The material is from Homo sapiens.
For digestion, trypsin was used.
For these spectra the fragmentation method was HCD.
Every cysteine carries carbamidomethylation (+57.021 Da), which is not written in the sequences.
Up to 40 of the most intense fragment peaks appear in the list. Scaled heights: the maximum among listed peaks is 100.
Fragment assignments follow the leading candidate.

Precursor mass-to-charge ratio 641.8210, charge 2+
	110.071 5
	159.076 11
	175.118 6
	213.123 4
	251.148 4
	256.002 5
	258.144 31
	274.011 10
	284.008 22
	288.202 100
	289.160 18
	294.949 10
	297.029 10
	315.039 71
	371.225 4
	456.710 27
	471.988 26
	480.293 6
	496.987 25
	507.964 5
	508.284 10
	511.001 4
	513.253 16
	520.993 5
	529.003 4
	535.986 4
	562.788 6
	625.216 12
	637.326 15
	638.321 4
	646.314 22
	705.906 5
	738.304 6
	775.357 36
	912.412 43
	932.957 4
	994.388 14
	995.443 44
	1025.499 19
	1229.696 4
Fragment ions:
y1 175.118
y2 288.202
y6 646.314
y7 775.357
y8 912.412
y8 2+ 456.710
y9 1025.499
y9 2+ 513.253
y10 2+ 562.788
b2 159.076
b3 258.144
b4 371.225
b5 508.284
b6 637.326
b10 995.443
a5 480.293
internal-LH 251.148
imm. H 110.071
First choice: SAVLHEGEGN[+0.9840]IR
Probability correct: 99%
Modifications: deamidation on N10
Mass error: -3.0 ppm
Share of listed intensity explained: 60%
Taxon: Homo sapiens
Measured neutral mass: 1281.627 Da